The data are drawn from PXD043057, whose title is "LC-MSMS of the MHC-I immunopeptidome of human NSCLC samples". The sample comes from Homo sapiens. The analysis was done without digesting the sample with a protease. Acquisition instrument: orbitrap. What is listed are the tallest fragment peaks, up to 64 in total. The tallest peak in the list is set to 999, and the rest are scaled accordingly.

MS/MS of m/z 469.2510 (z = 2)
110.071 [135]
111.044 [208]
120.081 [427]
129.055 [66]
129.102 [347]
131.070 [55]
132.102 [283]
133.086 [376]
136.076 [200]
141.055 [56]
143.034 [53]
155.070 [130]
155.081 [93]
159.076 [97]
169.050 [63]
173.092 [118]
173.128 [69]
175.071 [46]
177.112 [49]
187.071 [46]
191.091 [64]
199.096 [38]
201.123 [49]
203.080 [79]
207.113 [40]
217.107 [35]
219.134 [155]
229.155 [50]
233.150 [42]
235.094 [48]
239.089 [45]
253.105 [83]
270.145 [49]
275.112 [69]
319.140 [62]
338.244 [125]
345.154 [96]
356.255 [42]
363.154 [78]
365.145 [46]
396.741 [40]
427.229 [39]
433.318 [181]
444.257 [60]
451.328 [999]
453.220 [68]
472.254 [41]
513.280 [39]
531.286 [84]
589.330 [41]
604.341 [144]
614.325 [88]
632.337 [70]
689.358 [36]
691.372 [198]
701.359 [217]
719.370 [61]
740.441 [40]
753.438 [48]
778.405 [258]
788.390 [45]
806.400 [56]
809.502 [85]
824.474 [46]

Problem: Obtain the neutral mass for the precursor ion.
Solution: 936.487 Da, obtained as 2 × (m/z − 1.00728).

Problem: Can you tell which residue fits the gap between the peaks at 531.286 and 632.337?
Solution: Observed 101.051, residue mass 101.048, matched to threonine (T).

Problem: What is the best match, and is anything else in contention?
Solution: SRLSSTSSL
ID confidence: near certain, 99%

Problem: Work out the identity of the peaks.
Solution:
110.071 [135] unassigned
111.044 [208] unassigned
120.081 [427] unassigned
129.055 [66] unassigned
129.102 [347] unassigned
131.070 [55] unassigned
132.102 [283] y1
133.086 [376] unassigned
136.076 [200] unassigned
141.055 [56] unassigned
143.034 [53] unassigned
155.070 [130] unassigned
155.081 [93] unassigned
159.076 [97] unassigned
169.050 [63] unassigned
173.092 [118] unassigned
173.128 [69] unassigned
175.071 [46] unassigned
177.112 [49] unassigned
187.071 [46] unassigned
191.091 [64] unassigned
199.096 [38] unassigned
201.123 [49] y2-18
203.080 [79] unassigned
207.113 [40] unassigned
217.107 [35] unassigned
219.134 [155] y2
229.155 [50] unassigned
233.150 [42] unassigned
235.094 [48] unassigned
239.089 [45] unassigned
253.105 [83] unassigned
270.145 [49] unassigned
275.112 [69] unassigned
319.140 [62] unassigned
338.244 [125] unassigned
345.154 [96] unassigned
356.255 [42] unassigned
363.154 [78] unassigned
365.145 [46] unassigned
396.741 [40] unassigned
427.229 [39] b4-17
433.318 [181] unassigned
444.257 [60] b4
451.328 [999] unassigned
453.220 [68] unassigned
472.254 [41] unassigned
513.280 [39] b5-18
531.286 [84] b5
589.330 [41] unassigned
604.341 [144] a6
614.325 [88] b6-18
632.337 [70] b6
689.358 [36] unassigned
691.372 [198] a7
701.359 [217] b7-18
719.370 [61] b7
740.441 [40] unassigned
753.438 [48] unassigned
778.405 [258] a8
788.390 [45] b8-18
806.400 [56] b8
809.502 [85] unassigned
824.474 [46] unassigned